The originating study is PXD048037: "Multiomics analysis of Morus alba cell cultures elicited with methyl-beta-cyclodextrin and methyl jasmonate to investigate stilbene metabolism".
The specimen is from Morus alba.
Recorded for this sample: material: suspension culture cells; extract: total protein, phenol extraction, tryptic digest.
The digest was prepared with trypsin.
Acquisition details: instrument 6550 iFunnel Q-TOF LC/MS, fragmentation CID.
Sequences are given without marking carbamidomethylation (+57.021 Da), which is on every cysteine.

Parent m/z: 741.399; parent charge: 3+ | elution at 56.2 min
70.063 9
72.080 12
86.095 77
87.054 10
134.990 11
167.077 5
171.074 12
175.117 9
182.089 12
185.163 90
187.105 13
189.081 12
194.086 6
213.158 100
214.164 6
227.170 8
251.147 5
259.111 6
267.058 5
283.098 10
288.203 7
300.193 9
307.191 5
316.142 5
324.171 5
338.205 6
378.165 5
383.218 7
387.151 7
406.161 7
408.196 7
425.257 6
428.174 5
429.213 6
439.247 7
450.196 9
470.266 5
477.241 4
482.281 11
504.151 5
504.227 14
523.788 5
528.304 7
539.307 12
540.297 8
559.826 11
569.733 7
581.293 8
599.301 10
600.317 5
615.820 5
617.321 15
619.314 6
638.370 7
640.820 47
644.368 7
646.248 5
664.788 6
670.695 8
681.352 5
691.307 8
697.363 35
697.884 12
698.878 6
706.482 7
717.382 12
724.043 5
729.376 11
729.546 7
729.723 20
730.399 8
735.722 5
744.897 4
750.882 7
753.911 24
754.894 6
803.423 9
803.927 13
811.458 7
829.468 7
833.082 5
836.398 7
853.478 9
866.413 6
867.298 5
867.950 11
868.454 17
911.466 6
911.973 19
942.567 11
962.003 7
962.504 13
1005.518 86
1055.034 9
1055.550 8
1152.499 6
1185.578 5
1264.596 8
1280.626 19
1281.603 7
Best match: LVSTSEVILPNSENTVGGHLR
Confidence: 99%
Modifications: none
Calculated monoisotopic mass: 2221.1703 Da
Observed mass: 2221.175 Da
Order not shown by the fragments: P10-E13, N14-T15
Interpreted peaks: 70.063 Imm-P; 72.080 Imm-V; 86.095 Imm-L/I; 87.054 Imm-N; 175.117 y1+; 185.163 a2+; 213.158 b2+; 288.203 y2+; 300.193 b3+; 425.257 y3+; 428.174 internal PNSE; 470.266 b5-H2O+; 482.281 y4+; 539.307 y5+; 599.301 b6-H2O+; 617.321 b6+; 638.370 y6+; 640.820 y12++; 697.363 y13++; 735.722 prec-NH3+++; 744.897 y14-H2O++; 753.911 y14++; 811.458 b8-H2O+; 829.468 b8+; 853.478 y8+; 867.950 y16++; 868.454 y16++ isotope; 911.466 y17++; 942.567 b9+; 962.003 y18++; 962.504 y18++ isotope; 1005.518 y19++; 1055.034 y20++; 1280.626 y12+